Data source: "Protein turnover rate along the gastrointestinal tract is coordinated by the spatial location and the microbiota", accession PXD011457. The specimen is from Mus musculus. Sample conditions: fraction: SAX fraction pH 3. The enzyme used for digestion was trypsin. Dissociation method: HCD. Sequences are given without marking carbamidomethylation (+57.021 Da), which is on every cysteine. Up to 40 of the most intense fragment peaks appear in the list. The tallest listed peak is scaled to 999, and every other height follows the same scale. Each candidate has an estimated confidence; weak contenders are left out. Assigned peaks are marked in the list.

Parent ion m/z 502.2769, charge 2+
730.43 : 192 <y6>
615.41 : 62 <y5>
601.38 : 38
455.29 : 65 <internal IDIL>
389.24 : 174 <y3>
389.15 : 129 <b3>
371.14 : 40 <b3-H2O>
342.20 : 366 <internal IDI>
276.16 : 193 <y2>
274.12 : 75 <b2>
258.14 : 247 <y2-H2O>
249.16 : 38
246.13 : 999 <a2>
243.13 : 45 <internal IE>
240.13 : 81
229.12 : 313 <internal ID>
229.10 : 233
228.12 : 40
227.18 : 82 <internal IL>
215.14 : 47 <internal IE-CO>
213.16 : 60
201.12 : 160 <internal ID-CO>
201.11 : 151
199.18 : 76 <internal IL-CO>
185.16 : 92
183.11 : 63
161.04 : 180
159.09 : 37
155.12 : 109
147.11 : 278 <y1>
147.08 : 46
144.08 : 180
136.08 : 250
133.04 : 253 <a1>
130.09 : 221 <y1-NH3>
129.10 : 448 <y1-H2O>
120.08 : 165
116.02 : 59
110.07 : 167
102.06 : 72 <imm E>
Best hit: CIDILIEK
Assignment confidence: very strong
PTMs: only the fixed ones
Formula: C44H78N10O14S
Theoretical neutral mass: 1002.5420 Da
Precursor mass error: -2.7 ppm
Precursor neutral mass: 1002.539 Da
Stretches of unproven order: C1-I2